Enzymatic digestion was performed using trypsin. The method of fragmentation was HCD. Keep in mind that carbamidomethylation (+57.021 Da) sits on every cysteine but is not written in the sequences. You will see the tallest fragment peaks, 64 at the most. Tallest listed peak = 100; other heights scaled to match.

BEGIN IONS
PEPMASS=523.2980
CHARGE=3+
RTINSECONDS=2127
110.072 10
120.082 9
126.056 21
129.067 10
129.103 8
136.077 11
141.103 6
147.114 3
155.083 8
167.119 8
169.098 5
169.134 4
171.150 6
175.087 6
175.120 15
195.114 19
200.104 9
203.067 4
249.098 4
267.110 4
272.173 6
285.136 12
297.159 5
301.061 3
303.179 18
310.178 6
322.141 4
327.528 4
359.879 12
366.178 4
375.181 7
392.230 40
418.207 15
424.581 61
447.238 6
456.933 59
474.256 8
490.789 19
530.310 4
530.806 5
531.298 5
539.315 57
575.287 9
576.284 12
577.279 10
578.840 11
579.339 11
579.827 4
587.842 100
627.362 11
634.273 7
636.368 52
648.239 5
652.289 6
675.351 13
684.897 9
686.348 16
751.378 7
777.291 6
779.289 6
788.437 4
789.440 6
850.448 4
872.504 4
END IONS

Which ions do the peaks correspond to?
{"y1": 175.120, "y3": 303.179, "y4": 418.207, "y9^2+": 490.789, "y10^2+": 539.315, "y11^2+": 587.842, "y12^2+": 636.368, "y13^2+": 684.897, "y13^3+": 456.933, "b2": 129.067, "b3": 200.104, "b4": 297.159, "y10-NH3^2+": 530.806}

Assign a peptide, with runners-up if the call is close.
GAAPPPPPPVIRN(+0.98)GAR - high
Probably co-isolated: FHTM(+15.99)DELVEHYK, 3+, precursor 522.24. Ions: y1 147.114, b2 285.136, y2 310.178, y3 447.238, y4 576.284, y5 675.351, b6 777.291, y6 788.437